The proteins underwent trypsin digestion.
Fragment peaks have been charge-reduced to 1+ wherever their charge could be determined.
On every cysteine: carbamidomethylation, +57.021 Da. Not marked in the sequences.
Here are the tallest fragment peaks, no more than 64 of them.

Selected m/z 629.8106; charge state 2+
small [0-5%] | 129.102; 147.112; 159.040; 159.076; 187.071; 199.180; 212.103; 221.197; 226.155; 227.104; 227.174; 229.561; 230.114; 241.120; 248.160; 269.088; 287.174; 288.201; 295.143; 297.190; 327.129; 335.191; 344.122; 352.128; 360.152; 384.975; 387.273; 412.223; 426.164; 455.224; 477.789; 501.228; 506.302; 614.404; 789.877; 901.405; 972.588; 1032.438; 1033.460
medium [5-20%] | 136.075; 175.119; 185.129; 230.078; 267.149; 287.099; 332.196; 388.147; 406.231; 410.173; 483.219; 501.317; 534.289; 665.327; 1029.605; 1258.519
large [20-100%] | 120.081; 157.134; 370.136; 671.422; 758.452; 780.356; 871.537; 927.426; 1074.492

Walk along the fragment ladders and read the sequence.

For precursor m/z 629.8106 and charge 2+: neutral mass 1257.607 Da.

y-ion ladder, read starting at the C-terminus, from H2O plus a proton (19.018):
y1 147.112: +128.094 = K
y2 248.160: +101.048 = T
y3 335.191: +87.031 = S
y4 406.231: +71.040 = A
y? 534.289: +128.058 = possibly Q, or A + G
y? 665.327: +131.038 = M
y? 780.356: +115.029 = D
y? 927.426: +147.070 = F
y? 1074.492: +147.066 = F
Whole peptide (MH+) minus the last y ion: 184.12 = possibly A + L/I

We read the b series from the N-terminus, starting from a proton (1.007):
b2 185.129: +184.122 = possibly A + L/I
b3 332.196: +147.067 = F

Putting the steps together: <184.122>FFDM<128.058>ASTK. This is not a full sequence.

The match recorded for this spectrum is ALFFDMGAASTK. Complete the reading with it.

AL accounts for the 184.122 gap (calc. 184.121).
GA accounts for the 128.058 gap (calc. 128.059).
Total: 1257.606 Da calculated, 1257.607 Da from the precursor.

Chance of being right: 0.99
Peak annotations: {"imm. F": 120.081, "y1-H2O": 129.102, "y1": 147.112, "a2": 157.134, "b2": 185.129, "int AAS-H2O": 212.103, "int AAS": 230.114, "y2": 248.160, "b3": 332.196, "y3": 335.191, "y4": 406.231, "int FFD": 410.173, "y6": 534.289, "y7": 665.327, "y8": 780.356, "y9": 927.426, "y10": 1074.492}